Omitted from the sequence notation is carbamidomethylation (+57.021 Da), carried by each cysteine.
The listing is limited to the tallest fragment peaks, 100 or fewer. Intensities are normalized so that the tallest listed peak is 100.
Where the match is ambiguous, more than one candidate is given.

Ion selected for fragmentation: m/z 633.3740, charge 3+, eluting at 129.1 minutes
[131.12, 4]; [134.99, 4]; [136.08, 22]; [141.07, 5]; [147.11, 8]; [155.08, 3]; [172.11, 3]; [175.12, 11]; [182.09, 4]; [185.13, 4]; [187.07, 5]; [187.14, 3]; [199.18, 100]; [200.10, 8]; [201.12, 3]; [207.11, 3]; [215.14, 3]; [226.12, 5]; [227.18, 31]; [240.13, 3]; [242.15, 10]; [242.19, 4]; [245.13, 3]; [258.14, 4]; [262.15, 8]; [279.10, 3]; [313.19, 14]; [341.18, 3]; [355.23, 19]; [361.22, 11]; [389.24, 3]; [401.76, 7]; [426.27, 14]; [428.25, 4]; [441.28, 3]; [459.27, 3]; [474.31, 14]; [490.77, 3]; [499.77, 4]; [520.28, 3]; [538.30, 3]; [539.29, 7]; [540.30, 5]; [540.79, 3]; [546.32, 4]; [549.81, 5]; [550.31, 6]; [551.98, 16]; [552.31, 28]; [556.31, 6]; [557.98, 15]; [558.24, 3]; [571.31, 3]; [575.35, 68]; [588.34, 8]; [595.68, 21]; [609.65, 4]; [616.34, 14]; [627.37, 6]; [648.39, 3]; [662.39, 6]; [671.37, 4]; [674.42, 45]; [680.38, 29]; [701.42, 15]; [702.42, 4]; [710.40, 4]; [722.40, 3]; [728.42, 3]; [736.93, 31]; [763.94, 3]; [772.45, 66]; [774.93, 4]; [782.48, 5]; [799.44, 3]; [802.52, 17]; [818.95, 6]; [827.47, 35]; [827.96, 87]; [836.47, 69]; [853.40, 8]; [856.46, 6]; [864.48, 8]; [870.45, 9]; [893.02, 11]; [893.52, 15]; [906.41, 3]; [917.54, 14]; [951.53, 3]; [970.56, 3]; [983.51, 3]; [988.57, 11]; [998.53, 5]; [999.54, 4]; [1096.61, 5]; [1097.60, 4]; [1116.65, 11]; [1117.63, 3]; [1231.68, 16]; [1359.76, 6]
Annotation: 175.12 [y1 +R], 262.15 [y2 +S], 361.22 [y3 +V], 474.31 [y4 +L], 575.35 [y5 +T], 674.42 [y6 +V], 802.52 [y7 +K], 401.76 [y7++], 917.54 [y8 +D], 459.27 [y8++], 988.57 [y9 +A], 1231.68 [y11 +DQ], 616.34 [y11++], 1359.76 [y12 +K], 680.38 [y12++], 736.93 [y13++ +L], 772.45 [y14++ +A], 836.47 [y15++ +Q], 557.98 [y15+++], 893.02 [y16++ +I], 595.68 [y16+++], 227.18 [b2 +II], 355.23 [b3 +Q], 426.27 [b4 +A], 782.48 [b7 +LKD], 1096.61 [b10 +QAD], 662.39 [b12++ +KV], 245.13 [y2-NH3], 172.11 [y3-H2O++], 550.31 [y10-NH3++], 728.42 [y13-NH3++], 827.47 [y15-H2O++], 827.96 [y15-NH3++], 540.30 [b10-NH3++], 199.18 [a2], 627.37 [parent-H2O+++], 185.13 [int(AL)], 187.07 [int(AD)], 187.14 [int(TL-CO)], 200.10 [int(QA)], 201.12 [int(VT)], 215.14 [int(TL)], 242.15 [int(IQ)], 242.19 [int(LK)], 313.19 [int(IQA)], 428.25 [int(ALKD)], 441.28 [int(QALK)], 893.52 [y16++ 13C]
Candidate: IIQALKDQADKVTLVSR
Confidence: 0.99
Elemental formula: C83H148N24O26
Calculated mass: 1897.0997 Da
Mass error: +0.3 ppm
Backbone bonds with an ion: 16 of 16
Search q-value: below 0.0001
Species: Staphylococcus aureus
Measured neutral mass: 1897.100 Da
Residues the ladder does not order: none

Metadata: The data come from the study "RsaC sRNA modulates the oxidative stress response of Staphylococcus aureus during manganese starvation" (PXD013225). Sample from Staphylococcus aureus. The sample: material: cytoplasmic proteins; method: label-free nanoLC-MS/MS. The proteins were cleaved with trypsin.